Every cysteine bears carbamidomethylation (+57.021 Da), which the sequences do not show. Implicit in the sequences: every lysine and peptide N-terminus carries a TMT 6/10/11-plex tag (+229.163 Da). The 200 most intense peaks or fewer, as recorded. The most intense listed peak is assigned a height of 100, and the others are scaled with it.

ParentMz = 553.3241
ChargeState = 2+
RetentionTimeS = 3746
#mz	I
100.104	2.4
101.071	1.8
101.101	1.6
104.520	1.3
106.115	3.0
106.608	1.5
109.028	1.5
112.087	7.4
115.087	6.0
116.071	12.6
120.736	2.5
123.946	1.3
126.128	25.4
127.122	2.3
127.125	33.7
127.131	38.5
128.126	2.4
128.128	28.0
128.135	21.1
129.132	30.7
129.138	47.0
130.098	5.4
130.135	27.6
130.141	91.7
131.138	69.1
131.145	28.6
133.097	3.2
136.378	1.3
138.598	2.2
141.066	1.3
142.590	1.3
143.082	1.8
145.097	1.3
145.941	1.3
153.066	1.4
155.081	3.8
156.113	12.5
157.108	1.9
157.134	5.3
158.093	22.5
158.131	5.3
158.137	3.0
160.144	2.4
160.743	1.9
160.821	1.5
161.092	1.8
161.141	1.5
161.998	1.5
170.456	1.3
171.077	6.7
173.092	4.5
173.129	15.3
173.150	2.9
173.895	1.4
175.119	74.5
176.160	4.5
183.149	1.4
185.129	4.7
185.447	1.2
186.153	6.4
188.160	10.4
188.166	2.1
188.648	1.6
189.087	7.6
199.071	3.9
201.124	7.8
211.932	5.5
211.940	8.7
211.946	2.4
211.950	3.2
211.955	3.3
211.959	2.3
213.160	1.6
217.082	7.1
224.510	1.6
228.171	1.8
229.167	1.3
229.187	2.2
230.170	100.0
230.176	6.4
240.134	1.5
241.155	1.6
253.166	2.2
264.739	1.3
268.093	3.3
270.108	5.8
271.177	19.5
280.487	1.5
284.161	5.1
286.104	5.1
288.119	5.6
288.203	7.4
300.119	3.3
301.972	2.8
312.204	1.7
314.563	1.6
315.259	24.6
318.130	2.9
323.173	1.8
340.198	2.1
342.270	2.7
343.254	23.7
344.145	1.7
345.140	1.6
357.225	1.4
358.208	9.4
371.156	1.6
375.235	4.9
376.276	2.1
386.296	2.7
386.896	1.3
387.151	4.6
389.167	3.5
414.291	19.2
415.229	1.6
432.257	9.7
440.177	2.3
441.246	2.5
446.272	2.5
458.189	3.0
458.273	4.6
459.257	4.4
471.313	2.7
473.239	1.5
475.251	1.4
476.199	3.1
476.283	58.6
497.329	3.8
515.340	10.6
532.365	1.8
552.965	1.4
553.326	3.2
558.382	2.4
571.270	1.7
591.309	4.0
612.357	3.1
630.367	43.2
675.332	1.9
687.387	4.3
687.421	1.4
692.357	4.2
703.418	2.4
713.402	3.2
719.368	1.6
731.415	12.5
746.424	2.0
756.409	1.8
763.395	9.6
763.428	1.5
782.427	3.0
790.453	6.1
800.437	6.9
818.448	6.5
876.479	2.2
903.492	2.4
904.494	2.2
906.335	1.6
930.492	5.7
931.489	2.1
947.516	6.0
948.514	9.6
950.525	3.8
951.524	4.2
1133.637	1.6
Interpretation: IATDTSLR
Assignment confidence: very strong
Chemical formula: C44[13C]4H85N12[15N]O16
Monoisotopic mass: 1104.6342 Da
Cleavages seen: 7 of 7
Organism: Drosophila melanogaster
Observed mass: 1104.634 Da
Order not fixed by the main ion series: none
Explained peaks: 112.087: imm(R-NH3); 126.128: tag reporter; 127.122: tag reporter; 127.125: tag reporter; 127.131: tag reporter; 128.126: tag reporter; 128.128: tag reporter; 128.135: tag reporter; 129.132: tag reporter; 129.138: tag reporter; 130.135: tag reporter; 130.141: tag reporter; 131.138: tag reporter; 131.145: tag reporter; 145.097: internal AT-CO; 155.081: internal AT-H2O; 157.108: y1-H2O; 158.093: y1-NH3; 161.092: internal TS-CO; 171.077: internal TS-H2O; 173.092: internal AT; 173.129: internal SL-CO; 175.119: y1; 189.087: internal TS; 199.071: internal TD-H2O; 201.124: internal SL; 217.082: internal TD; 230.170: cleaved tag; 270.108: internal ATD-H2O; 271.177: y2-NH3; 288.119: internal ATD; 288.203: y2; 300.119: internal TDT-H2O; 315.259: a1; 318.130: internal TDT; 343.254: b1; 357.225: y3-H2O; 358.208: y3-NH3; 375.235: y3; 386.296: a2; 389.167: internal ATDT; 414.291: b2; 458.273: y4-H2O; 459.257: y4-NH3; 476.283: y4; 497.329: b3-H2O; 515.340: b3; 553.326: p 2+; 591.309: y5; 612.357: b4-H2O; 630.367: b4; 675.332: y6-NH3; 692.357: y6; 703.418: a5; 713.402: b5-H2O; 731.415: b5; 763.395: y7; 790.453: a6; 800.437: b6-H2O; 818.448: b6

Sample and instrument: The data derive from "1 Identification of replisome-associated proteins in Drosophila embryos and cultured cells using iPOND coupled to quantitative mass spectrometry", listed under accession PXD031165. The sample derives from Drosophila melanogaster. The sample: material: whole embryos; time: 3-5 h after egg laying (post-MZT); extract: iPOND streptavidin pull-down of EdU-labelled nascent chromatin; multiplexed conditions: EdU pulse and thymidine chase replicates. Digested with trypsin. Fragment ions were generated by HCD.